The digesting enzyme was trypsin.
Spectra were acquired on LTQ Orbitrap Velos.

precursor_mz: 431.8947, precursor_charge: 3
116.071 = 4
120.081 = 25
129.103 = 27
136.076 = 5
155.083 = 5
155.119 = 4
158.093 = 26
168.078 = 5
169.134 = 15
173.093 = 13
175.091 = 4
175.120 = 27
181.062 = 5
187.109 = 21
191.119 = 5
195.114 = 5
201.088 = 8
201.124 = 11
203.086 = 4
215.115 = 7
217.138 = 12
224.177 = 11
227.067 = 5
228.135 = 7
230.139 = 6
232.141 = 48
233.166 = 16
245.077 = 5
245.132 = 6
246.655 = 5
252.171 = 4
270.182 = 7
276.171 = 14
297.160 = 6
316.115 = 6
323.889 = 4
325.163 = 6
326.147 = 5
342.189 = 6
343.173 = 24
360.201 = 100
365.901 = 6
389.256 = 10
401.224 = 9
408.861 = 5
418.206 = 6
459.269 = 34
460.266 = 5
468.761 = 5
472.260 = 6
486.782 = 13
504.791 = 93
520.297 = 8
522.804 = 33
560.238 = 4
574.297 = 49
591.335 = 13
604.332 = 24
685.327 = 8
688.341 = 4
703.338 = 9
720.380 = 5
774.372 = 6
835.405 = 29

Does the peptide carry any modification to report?
No reportable modification.

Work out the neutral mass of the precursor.
By the relation M = (m/z − 1.00728) × 3, M is 1292.662 Da.

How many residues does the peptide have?
Number of residues: 11.

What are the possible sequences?
FKLMAEDVQGR, probability 98%

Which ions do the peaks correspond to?
175.120  y1
232.141  y2
360.201  y3
459.269  y4
230.139  y4^2
574.297  y5
703.338  y6
774.372  y7
276.171  b2
389.256  b3
520.297  b4
591.335  b5
720.380  b6
835.405  b7
418.206  b7^2
158.093  y1-NH3
215.115  y2-NH3
342.189  y3-H2O
343.173  y3-NH3
685.327  y6-H2O
173.093  int AE-CO
175.091  int MA-CO
201.088  int AE
203.086  int MA
217.138  int LM-CO
227.067  int ED-H2O
228.135  int VQ
245.077  int ED
245.132  int LM
316.115  int AED
120.081  imm. F

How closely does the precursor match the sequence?
The deviation from the calculated m/z of 431.8922 is +5.8 ppm.